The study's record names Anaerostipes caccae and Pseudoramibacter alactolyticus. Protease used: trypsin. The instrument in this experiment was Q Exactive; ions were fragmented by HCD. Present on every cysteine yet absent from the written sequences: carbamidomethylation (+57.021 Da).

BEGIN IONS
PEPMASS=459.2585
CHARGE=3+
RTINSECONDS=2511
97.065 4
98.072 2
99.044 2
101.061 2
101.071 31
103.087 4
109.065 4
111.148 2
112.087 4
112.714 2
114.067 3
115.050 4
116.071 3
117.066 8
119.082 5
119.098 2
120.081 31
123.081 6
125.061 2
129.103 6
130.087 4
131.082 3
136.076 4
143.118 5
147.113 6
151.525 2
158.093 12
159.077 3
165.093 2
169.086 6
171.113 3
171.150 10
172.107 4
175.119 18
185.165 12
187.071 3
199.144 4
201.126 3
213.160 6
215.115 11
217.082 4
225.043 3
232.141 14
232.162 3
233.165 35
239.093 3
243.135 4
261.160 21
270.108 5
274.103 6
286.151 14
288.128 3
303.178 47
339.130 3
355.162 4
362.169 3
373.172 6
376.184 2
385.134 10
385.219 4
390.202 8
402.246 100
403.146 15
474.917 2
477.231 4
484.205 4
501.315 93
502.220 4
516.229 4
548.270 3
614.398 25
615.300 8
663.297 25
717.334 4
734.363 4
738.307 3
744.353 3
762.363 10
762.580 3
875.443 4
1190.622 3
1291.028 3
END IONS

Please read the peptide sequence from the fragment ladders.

The precursor ion (m/z 459.2585, charge 3+) has a neutral mass of 1374.754 Da.

The y ladder begins at 19.018 (water plus a proton) and is read from the C-terminus:
y1 175.119: +156.101 = R
y2 232.141: +57.022 = G
y3 303.178: +71.037 = A
y4 402.246: +99.068 = V
y5 501.315: +99.069 = V
y6 614.398: +113.083 = L/I
Last y ion to MH+: 761.36 = an unassigned stretch

b fragments, read from the N-terminus, starting with one proton (1.007):
b2 261.160: +260.153 = possibly F + L/I (order not shown)
b3 390.202: +129.042 = E
b4 477.231: +87.029 = S
b5 548.270: +71.039 = A
b6 663.297: +115.027 = D
b7 762.363: +99.066 = V
b8 875.443: +113.080 = L/I

So far the sequence reads (260.153 Da)ESADVLVVAGR, with masses in place of the unread parts. Each L may be isoleucine.

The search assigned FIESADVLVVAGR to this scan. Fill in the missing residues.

FI weighs 260.152, for the gap of 260.153.
The whole peptide comes to 1374.751 Da, against 1374.754 measured.

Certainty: 0.99
What each peak is: y1+ at 175.119; y2+ at 232.141; y3+ at 303.178; y4+ at 402.246; y5+ at 501.315; y6+ at 614.398; b2+ at 261.160; b3+ at 390.202; b4+ at 477.231; b5+ at 548.270; b6+ at 663.297; b7+ at 762.363; b8+ at 875.443; y1-NH3+ at 158.093; y2-NH3+ at 215.115; y3-NH3+ at 286.151; y4-NH3+ at 385.219; b7-H2O+ at 744.353; a2+ at 233.165; SA-CO internal at 131.082; VA-CO internal at 143.118; SA internal at 159.077; VA internal at 171.113; VV-CO internal at 171.150; VL-CO internal at 185.165; AD internal at 187.071; VV internal at 199.144; VL internal at 213.160; ES internal at 217.082; IE internal at 243.135; SAD internal at 274.103; SADV internal at 373.172; ESAD internal at 403.146; imm. R-NH3 at 112.087; imm. F at 120.081